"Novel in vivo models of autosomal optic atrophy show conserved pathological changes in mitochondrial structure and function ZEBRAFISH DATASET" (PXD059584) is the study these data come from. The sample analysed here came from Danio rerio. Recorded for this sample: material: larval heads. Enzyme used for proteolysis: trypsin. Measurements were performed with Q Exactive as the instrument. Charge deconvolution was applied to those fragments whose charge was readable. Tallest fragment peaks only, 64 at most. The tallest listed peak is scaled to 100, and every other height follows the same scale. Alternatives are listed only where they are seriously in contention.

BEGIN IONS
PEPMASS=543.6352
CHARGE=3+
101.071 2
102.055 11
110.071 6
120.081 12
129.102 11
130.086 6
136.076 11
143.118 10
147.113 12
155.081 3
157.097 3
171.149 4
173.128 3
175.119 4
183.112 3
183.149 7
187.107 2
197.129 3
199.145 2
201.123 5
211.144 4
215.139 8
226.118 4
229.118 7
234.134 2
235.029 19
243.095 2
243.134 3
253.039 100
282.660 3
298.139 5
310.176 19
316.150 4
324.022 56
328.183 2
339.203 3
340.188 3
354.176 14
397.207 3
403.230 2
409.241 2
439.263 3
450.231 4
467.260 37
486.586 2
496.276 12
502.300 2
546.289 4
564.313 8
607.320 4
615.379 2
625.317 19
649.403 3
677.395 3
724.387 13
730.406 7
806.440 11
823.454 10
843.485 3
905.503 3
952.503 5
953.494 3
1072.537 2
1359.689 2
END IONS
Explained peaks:
147.113: y1 +K
310.176: y2 +Y
409.241: y3 +V
496.276: y4 +S
625.317: y5 +E
724.387: y6 +V
823.454: y7 +V
952.503: y8 +E
211.144: b2 +LP
339.203: b4 +GA
467.260: b5 +Q
564.313: b6 +P
677.395: b7 +L
806.440: b8 +E
905.503: b9 +V
129.102: y1-18
130.086: y1-17
403.230: y7-18^2+
450.231: b5-17
183.149: a2
439.263: a5
649.403: a7
226.118: internal-PGA
298.139: internal-VES-18
316.150: internal-VES
328.183: internal-EVV
340.188: internal-PLE
354.176: internal-PGAQ
101.071: immonium Q
102.055: immonium E
136.076: immonium Y
Best hit: LPGAQPLEVVESVYK
Confidence: very strong
Molecular formula: C75H121N17O23
Intensity explained: 46%
Cleavages seen: 12 of 14
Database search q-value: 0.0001
Source protein: E1 ubiquitin-activating enzyme (uba1, A0A8M2B975)
Residues the ladder does not order: L1-P2, G3-A4